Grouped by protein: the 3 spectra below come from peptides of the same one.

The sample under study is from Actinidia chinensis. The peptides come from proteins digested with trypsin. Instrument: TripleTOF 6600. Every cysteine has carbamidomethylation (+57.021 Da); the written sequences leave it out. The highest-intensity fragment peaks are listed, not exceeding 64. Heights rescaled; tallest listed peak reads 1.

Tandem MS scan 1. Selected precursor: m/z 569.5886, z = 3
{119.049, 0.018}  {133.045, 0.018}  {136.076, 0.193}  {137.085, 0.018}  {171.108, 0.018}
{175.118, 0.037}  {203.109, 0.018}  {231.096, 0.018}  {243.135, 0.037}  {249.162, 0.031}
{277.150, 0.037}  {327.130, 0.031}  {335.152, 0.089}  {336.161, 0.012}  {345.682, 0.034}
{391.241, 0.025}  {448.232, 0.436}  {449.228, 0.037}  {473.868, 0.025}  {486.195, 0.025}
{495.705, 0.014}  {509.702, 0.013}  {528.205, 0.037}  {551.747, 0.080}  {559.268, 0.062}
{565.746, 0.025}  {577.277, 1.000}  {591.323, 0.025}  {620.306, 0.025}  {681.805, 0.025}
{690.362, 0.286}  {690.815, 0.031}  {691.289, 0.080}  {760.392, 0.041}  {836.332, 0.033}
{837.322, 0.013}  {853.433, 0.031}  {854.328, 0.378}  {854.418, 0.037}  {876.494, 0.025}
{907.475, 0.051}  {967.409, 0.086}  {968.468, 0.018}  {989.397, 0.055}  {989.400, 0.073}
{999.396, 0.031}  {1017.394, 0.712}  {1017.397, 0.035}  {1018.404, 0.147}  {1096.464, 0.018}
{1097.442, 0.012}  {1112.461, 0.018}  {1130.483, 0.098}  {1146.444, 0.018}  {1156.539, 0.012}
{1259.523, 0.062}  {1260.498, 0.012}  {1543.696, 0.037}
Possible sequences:
- YYSHSTDYLEICR - very strong
Fragment annotation: 136.076 is Imm-Y, 175.118 is y1, 243.135 is int(LE), 327.130 is b2, 335.152 is y2, 345.682 is y5^2, 448.232 is y3, 559.268 is y4-18, 565.746 is b9^2, 577.277 is y4, 681.805 is y11-18^2, 690.362 is y5, 690.815 is y11^2, 836.332 is b7-18, 853.433 is y6, 854.328 is b7, 968.468 is y7, 989.400 is a8, 999.396 is b8-18, 1017.394 is b8, 1018.404 is b8 M+1, 1112.461 is b9-18, 1130.483 is b9, 1156.539 is y9, 1259.523 is b10, 1543.696 is y12

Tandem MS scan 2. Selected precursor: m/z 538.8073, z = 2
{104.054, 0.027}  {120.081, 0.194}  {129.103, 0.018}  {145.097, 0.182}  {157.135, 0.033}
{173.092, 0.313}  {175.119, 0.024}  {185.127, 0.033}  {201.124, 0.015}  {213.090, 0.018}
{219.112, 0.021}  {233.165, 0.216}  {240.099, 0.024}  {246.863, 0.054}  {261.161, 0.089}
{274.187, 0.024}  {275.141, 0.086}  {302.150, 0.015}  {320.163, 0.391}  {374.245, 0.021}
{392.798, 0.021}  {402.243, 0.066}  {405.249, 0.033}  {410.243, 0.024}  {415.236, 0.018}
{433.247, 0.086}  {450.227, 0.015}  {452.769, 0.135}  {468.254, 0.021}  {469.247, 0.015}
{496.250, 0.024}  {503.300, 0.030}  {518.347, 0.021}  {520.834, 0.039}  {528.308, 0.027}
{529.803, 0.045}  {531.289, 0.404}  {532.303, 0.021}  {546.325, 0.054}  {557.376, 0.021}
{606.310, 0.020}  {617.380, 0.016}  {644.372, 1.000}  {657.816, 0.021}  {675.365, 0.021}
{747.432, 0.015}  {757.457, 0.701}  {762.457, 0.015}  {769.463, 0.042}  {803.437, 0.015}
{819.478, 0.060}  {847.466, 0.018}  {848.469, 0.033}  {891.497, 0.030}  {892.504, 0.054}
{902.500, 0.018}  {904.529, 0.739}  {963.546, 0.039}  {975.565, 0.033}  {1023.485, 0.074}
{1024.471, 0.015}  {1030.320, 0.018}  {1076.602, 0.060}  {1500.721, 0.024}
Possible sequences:
- TAFILEQVR - very strong
Fragment annotation: 120.081 is Imm-F, 145.097 is a2, 173.092 is b2, 175.119 is y1, 219.112 is int(AF), 233.165 is int(FI-28), 261.161 is int(FI), 274.187 is y2, 302.150 is b3-18, 320.163 is b3, 374.245 is int(FIL), 402.243 is y3, 405.249 is a4, 415.236 is b4-18, 433.247 is b4, 452.769 is y7^2, 529.803 is precursor-18^2, 531.289 is y4, 546.325 is b5, 644.372 is y5, 675.365 is b6, 757.457 is y6, 803.437 is b7, 902.500 is b8, 904.529 is y7, 975.565 is y8

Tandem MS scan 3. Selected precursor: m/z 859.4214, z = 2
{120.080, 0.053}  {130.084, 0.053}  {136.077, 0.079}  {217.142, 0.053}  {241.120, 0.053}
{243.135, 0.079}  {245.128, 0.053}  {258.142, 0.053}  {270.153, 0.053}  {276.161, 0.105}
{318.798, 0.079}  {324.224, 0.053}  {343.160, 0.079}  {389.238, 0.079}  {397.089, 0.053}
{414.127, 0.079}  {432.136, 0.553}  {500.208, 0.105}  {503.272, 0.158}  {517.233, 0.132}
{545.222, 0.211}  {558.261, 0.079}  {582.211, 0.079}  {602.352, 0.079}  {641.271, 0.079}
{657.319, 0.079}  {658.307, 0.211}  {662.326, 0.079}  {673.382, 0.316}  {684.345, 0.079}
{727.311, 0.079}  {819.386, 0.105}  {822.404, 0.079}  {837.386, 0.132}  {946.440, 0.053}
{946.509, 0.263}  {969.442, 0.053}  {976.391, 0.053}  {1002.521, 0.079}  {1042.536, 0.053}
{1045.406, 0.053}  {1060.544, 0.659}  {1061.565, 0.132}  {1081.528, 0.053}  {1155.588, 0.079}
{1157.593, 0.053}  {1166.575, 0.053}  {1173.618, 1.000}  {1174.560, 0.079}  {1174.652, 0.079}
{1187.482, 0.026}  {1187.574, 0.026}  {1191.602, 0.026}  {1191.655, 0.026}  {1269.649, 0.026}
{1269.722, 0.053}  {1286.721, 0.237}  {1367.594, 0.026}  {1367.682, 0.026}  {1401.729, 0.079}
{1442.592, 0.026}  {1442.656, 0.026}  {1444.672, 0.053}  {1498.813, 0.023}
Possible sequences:
- DSNDILNSWAVNLEK - very strong
Fragment annotation: 130.084 is y1-17, 243.135 is int(LE), 258.142 is y2-18, 343.160 is int(NDI), 389.238 is y3, 414.127 is b4-18, 432.136 is b4, 503.272 is y4, 545.222 is b5, 602.352 is y5, 641.271 is b6-17, 658.307 is b6, 673.382 is y6, 946.509 is y8, 1042.536 is y9-18, 1060.544 is y9, 1173.618 is y10, 1286.721 is y11, 1401.729 is y12

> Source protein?
26S proteasome non-ATPase regulatory subunit 12 A like (CEY00_Acc08096, A0A2R6RDR1).

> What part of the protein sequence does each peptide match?
TAFILEQVR (149-157), YYSHSTDYLEICR (222-234), DSNDILNSWAVNLEK (402-416).

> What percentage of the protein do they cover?
Coverage 8% (37/441 residues).